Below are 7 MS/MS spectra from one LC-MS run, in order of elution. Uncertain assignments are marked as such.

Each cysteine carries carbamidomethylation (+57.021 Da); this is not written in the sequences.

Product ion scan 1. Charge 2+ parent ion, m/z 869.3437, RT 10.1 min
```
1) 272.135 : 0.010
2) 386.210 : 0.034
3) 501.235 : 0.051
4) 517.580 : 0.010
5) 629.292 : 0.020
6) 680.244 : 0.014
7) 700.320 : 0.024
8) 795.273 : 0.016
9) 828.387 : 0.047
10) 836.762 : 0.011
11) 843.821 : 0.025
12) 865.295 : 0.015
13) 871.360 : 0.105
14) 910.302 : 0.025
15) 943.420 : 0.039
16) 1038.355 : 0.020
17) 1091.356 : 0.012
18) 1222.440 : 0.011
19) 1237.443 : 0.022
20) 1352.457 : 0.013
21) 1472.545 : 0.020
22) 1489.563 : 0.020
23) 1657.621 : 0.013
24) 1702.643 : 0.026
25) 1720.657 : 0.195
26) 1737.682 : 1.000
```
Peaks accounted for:
386.21 y3 +PNR
501.24 y4 +D
629.29 y5 +Q
700.32 y6 +A
828.39 y7 +Q
943.42 y8 +D
1489.56 y13
680.24 b6
795.27 b7 +D
910.30 b8 +D
1038.36 b9 +Q
1237.44 b11 +AQ
1352.46 b12 +D
272.14 y2-NH3
1472.55 y13-NH3
1737.68 prec
Best hit: FTDSNDDDQAQDPNR (prob. 99%)
Mass error: -8.4 ppm | Explained intensity: 77% | Protein's organism: Periconia digitata

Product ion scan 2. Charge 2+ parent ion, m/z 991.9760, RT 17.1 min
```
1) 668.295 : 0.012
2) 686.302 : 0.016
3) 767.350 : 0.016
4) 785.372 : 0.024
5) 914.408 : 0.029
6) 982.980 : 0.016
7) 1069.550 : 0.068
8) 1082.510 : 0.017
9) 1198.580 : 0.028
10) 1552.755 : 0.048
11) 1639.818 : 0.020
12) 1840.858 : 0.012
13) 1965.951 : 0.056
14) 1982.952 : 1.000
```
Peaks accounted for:
1069.55 y10
1198.58 y11 +E
1552.76 y15
1639.82 y16 +S
1840.86 y19 +GGS
686.30 b9
785.37 b10 +V
914.41 b11 +E
1082.51 b13 +PA
668.30 b9-H2O
767.35 b10-H2O
982.98 prec-H2O²⁺
1982.95 prec
Best hit: AAGGSSPSAVEPAPASEQEIK (prob. 90%)
Mass error: -11.0 ppm | Explained intensity: 96% | Protein's organism: Periconia digitata

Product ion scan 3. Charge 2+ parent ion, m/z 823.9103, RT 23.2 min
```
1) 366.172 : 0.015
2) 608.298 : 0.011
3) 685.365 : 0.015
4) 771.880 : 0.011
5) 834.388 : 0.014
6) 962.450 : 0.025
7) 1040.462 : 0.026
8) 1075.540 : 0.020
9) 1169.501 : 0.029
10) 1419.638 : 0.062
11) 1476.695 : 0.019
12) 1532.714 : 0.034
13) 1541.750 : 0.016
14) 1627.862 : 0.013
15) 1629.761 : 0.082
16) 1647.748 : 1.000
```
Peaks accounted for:
834.39 y7
962.45 y8 +Q
1075.54 y9 +L
1476.70 y12 +QCL
685.37 b6
Best hit: VAQCLLQDQSSELR (prob. 90%)
Mass error: -2.0 ppm | Explained intensity: 7% | Protein's organism: Periconia digitata
Likely also present: DIHIETDGQFTESR, 2+, precursor 824.38. Ions: b3 366.17, b5 608.30, y9 1040.46, y10 1169.50, y12 1419.64, y13 1532.71

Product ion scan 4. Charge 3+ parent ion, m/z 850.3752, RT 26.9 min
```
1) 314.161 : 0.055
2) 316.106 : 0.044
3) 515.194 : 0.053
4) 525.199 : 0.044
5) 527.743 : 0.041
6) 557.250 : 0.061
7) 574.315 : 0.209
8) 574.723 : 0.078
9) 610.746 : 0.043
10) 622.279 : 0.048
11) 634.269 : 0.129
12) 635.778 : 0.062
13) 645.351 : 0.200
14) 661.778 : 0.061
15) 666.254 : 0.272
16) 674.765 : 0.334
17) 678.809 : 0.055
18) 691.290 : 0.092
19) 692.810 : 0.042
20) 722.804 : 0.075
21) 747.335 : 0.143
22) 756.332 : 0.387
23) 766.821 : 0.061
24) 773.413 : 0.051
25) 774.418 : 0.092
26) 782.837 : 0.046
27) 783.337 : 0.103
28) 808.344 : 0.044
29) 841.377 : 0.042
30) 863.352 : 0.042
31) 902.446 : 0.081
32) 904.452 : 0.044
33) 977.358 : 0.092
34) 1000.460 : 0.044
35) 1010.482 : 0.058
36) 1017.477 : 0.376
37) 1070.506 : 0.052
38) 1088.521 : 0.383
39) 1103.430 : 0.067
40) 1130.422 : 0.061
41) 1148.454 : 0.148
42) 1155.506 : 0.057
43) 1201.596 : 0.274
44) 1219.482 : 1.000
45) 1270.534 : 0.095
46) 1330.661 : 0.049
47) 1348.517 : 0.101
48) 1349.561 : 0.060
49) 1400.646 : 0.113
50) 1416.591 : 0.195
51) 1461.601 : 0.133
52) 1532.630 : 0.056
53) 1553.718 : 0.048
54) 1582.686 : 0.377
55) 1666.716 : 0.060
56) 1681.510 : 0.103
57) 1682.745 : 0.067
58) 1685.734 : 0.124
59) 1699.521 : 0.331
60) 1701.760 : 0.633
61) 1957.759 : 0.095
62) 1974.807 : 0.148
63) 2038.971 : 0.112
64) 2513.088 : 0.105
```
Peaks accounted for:
574.32 y6
645.35 y7 +A
773.41 y8 +Q
902.45 y9 +E
1017.48 y10 +D
1088.52 y11 +A
1201.60 y12 +L
634.27 b6
691.29 b7 +G
1148.45 b12
574.72 b12²⁺
1219.48 b13 +A
1348.52 b14 +E
674.77 b14²⁺
1461.60 b15 +L
1532.63 b16 +A
766.82 b16²⁺
1000.46 y10-NH3
1070.51 y11-H2O
1130.42 b12-H2O
666.25 b14-NH3²⁺
Best hit: [-17.0265]-QAAHGWGGNDGNAELADEQAGDAIAK (prob. 90%)
Mass error: -6.9 ppm | Explained intensity: 47% | Protein's organism: Periconia digitata

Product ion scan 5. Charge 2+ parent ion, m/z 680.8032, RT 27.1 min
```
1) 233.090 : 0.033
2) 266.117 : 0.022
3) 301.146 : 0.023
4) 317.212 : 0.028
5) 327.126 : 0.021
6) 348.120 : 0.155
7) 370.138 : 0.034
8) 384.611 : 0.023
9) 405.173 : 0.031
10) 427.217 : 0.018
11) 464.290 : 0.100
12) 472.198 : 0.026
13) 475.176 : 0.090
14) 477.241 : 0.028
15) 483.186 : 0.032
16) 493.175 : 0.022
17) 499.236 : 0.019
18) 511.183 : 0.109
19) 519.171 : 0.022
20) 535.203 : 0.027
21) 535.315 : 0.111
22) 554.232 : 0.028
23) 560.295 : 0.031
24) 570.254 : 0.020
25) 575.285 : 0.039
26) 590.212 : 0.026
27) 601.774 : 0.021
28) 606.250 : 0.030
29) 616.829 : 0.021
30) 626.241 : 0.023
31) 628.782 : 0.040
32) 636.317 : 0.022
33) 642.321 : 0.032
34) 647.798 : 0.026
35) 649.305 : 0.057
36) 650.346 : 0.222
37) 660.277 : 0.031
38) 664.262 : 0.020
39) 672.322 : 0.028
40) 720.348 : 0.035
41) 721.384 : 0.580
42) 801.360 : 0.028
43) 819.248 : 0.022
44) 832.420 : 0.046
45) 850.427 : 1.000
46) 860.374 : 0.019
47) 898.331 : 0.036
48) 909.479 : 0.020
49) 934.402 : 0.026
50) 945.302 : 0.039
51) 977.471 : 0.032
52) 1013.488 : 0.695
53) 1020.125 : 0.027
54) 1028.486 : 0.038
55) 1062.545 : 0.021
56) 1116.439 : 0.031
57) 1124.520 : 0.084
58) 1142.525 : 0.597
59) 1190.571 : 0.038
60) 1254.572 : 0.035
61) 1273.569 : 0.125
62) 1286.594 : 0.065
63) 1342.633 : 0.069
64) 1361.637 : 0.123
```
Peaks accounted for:
535.32 y5
650.35 y6 +D
721.38 y7 +A
850.43 y8 +E
1013.49 y9 +Y
1142.53 y10 +E
1273.57 y11 +M
348.12 b3 +SME
511.18 b4 +Y
832.42 y8-H2O
1124.52 y10-H2O
493.18 b4-H2O
483.19 a4
405.17 internal ADAF
Best hit: SMEYEADAFAVK (prob. 99%)
Mass error: -7.2 ppm | Explained intensity: 69% | Protein's organism: Periconia digitata

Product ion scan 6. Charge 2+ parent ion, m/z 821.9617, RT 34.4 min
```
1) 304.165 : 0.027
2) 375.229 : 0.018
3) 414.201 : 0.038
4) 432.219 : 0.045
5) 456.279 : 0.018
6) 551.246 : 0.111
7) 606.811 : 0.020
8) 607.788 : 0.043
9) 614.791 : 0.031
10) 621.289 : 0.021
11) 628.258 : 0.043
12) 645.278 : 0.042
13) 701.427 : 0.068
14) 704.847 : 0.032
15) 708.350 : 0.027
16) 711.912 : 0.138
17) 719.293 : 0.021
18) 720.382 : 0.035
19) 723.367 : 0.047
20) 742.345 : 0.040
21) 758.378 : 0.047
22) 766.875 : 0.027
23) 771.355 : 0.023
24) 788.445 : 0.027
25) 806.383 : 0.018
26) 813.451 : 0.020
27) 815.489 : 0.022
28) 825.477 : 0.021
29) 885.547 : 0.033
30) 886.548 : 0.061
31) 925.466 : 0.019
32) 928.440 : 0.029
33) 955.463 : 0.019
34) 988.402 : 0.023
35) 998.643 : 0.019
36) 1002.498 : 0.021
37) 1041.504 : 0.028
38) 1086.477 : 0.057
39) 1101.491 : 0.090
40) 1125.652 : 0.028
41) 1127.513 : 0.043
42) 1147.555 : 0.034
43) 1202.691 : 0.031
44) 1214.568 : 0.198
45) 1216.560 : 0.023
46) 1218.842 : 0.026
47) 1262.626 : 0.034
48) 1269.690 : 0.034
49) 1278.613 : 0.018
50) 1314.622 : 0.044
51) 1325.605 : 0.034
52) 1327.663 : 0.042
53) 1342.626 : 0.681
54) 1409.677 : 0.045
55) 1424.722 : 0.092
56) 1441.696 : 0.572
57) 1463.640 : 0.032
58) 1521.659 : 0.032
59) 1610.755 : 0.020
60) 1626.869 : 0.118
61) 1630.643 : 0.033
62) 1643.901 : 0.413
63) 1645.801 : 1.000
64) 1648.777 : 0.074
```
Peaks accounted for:
375.23 y3 +SIR
701.43 y6 +NLV
885.55 y8 +AL
998.64 y9 +I
645.28 b6
758.38 b7 +I
628.26 b6-NH3
925.47 b9-NH3
813.45 prec-NH3²⁺
Best hit: LSSNNEIALNLVSIR (prob. 90%)
Mass error: +2.3 ppm | Explained intensity: 6% | Protein's organism: Periconia digitata

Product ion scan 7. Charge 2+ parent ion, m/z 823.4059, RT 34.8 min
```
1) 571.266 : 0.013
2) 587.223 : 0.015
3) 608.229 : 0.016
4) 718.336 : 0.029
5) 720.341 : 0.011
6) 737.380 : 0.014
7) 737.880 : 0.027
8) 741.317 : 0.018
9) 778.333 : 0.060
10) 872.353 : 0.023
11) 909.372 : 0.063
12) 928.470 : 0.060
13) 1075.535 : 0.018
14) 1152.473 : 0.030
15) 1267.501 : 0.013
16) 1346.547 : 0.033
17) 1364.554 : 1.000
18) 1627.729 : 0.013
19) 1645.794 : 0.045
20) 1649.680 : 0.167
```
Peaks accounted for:
928.47 y8
1075.54 y9 +F
737.38 y13²⁺
571.27 b6
718.34 b7 +F
1645.79 prec
Best hit: GDPSTLFPGTYYLSK (prob. 60%)

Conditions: Material from Periconia digitata was analysed. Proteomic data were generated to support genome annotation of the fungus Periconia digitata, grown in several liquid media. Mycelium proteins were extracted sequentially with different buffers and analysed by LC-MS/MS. Conditions of this sample: strain: Y3 (CNCM I-4278); material: mycelium. The peptides result from digestion with trypsin. Spectra were acquired on timsTOF Pro.